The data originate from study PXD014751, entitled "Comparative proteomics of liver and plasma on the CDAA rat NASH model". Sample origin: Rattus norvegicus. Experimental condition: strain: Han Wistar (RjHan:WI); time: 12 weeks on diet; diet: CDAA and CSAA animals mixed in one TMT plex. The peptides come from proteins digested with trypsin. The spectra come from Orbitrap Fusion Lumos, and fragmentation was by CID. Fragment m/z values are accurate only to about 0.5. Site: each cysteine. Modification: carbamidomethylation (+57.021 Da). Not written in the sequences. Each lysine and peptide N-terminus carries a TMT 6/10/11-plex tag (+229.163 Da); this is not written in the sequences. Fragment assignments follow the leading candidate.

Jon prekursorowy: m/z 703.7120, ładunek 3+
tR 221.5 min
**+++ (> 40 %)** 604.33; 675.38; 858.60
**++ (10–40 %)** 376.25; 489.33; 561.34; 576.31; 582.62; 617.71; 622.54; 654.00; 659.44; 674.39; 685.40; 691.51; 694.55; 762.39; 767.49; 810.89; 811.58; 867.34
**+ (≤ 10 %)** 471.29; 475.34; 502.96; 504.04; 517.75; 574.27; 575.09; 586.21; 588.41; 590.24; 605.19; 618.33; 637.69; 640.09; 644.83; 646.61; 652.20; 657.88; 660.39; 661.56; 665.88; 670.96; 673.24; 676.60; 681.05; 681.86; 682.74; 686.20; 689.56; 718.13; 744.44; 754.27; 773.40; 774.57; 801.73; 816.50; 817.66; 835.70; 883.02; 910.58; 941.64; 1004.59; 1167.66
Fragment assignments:
ion	m/z
y1	376.25
y2	489.33
y3	576.31
y4	691.51
y5	762.39
y7	1004.59
y7(2+)	502.96
b4	774.57
b6(2+)	517.75
b8(2+)	617.71
b9(2+)	674.39
b11(2+)	767.49
b12(2+)	810.89
y2-18	471.29
y5-18	744.44
b13-18(2+)	858.60
b3 or y10-18(2+)	659.44
Call: EHYDFLAELADSLK
How sure: very high
Modifications: only the fixed ones; Error: -2.6 ppm; Matched intensity: 38%; Species: Rattus norvegicus